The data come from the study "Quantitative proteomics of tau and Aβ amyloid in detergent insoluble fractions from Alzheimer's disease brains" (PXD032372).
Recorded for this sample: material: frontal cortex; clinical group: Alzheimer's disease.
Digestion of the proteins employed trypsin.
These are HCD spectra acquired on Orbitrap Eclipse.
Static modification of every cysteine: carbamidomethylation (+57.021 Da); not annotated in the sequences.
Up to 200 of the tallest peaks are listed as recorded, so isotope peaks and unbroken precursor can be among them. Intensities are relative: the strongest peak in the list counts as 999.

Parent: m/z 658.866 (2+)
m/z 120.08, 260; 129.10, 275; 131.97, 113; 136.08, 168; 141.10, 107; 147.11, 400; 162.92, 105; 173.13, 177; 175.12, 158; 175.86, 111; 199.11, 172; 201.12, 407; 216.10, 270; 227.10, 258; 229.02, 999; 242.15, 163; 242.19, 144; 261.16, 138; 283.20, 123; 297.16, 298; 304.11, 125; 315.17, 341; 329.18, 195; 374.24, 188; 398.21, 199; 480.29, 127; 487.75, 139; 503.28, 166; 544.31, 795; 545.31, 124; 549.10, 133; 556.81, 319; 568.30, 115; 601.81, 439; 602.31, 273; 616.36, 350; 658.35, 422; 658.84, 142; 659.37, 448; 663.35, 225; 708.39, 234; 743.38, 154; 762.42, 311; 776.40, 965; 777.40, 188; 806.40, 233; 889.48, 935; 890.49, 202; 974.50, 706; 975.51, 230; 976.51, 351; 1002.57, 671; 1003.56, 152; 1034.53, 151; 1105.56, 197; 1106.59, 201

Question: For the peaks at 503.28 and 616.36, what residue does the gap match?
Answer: Gap 113.08: leucine or isoleucine (L/I), residue mass 113.08.

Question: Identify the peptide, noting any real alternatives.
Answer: VSQLLCLENIK (0.99)

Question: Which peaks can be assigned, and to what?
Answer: y1-H2O 129.10, y1 147.11, y2-H2O 242.19, b3-H2O 297.16, b3 315.17, internal-SQL 329.18, y3 374.24, y4 503.28, y9-H2O++ 556.81, y5 616.36, y6 776.40, y6 iso1 777.40, y7 889.48, y7 iso1 890.49, y8 1002.57

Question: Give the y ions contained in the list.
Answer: y1, y3, y4, y5, y6, y7 and y8.